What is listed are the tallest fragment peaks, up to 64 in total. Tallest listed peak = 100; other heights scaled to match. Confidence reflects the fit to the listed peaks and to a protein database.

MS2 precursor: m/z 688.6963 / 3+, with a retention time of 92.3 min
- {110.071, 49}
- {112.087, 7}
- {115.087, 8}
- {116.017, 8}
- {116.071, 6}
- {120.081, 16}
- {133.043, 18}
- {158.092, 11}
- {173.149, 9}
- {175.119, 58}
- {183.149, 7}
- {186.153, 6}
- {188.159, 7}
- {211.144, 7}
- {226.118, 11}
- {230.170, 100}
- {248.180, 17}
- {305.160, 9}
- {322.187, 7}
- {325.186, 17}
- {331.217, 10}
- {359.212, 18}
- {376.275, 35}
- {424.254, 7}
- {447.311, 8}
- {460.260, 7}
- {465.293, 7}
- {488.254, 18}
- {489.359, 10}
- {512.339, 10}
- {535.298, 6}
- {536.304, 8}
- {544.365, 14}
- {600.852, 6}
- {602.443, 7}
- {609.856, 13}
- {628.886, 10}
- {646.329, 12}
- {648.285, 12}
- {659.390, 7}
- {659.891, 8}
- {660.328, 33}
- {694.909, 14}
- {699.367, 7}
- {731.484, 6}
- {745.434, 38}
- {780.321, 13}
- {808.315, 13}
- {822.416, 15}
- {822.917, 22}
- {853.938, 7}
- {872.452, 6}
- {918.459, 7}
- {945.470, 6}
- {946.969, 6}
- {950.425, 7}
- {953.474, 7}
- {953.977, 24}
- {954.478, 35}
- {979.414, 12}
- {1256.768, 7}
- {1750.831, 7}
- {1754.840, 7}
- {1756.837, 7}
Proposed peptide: (+229.16)-EEC(+57.02)C(+57.02)PGK(+229.16)PLNVFR
Match confidence: 99%
Modified residues: a TMT 6/10/11-plex tag on the N-terminus, carbamidomethylation on C3, carbamidomethylation on C4 and a TMT 6/10/11-plex tag on K7; Elemental formula: C84[13C]8H148N22[15N]2O25S2; Theoretical neutral mass: 2063.0698 Da; Mass error: -1.3 ppm; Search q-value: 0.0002; Organism: Mus musculus; Observed mass: 2063.067 Da
What each peak is: 112.087 -> immonium R-NH3; 120.081 -> immonium F; 133.043 -> immonium C(cam); 158.092 -> y1-NH3; 175.119 -> y1; 230.170 -> cleaved tag; 305.160 -> y2-NH3; 322.187 -> y2; 325.186 -> int(PLN); 331.217 -> a1; 359.212 -> b1; 424.254 -> int(PLNV); 460.260 -> a2; 488.254 -> b2; 512.339 -> int(PGK(+229.16)); 535.298 -> y4; 628.886 -> y9^2; 648.285 -> b3; 660.328 -> b7^2; 745.434 -> y6; 780.321 -> a4; 808.315 -> b4; 822.416 -> b10^2; 822.917 -> b10^2+i; 1256.768 -> y9

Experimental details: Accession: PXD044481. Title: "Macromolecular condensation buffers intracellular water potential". The sample was obtained from Mus musculus. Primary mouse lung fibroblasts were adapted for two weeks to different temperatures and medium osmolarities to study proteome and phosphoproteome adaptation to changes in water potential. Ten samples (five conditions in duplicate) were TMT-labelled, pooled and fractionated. The sample: material: primary lung fibroblasts; tmt channels: control, hypoosmotic, hyperosmotic, low temperature, high temperature (duplicates) mixed in one run. Digestion of the proteins employed trypsin. Fragment spectra were generated by HCD and measured on Q Exactive.